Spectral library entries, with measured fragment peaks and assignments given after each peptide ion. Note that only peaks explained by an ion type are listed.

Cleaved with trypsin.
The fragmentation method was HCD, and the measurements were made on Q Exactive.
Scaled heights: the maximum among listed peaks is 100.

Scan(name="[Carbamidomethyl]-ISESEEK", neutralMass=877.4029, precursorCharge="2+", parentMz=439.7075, ions=[(708.300, 40, "y(6)"), (690.291, 1, "y(6)-18"), (621.270, 14, "y(5)"), (603.258, 3, "b(5)"), (492.228, 9, "y(4)"), (405.196, 3, "y(3)"), (346.123, 3, "int. ESE"), (276.154, 8, "y(2)"), (258.143, 8, "b(2)"), (240.134, 1, "b(2)-18"), (230.149, 5, "a(2)"), (217.081, 3, "int. SE"), (147.112, 3, "y(1)"), (143.117, 100, "a(1)"), (130.086, 2, "y(1)-17"), (129.102, 7, "y(1)-18"), (102.055, 13, "immonium E"), (86.097, 17, "immonium L/I"), (84.081, 3, "immonium K-17"), (84.045, 3, "immonium E-18")])
Probability: 0.85

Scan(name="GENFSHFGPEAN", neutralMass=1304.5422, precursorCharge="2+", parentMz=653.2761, ions=[(1173.489, 21, "b(11)"), (1102.452, 30, "b(10)"), (1005.437, 11, "y(9)"), (858.363, 19, "y(8)"), (819.337, 14, "b(7)"), (672.268, 11, "b(6)"), (430.190, 9, "y(4)"), (301.114, 16, "b(3)"), (298.138, 18, "int. PEA"), (204.097, 37, "y(2)"), (187.071, 58, "b(2)"), (186.087, 11, "y(2)-18"), (159.076, 33, "a(2)"), (133.060, 100, "y(1)"), (120.081, 20, "immonium F"), (110.071, 18, "immonium H"), (102.055, 11, "immonium E")])
Probability: 0.99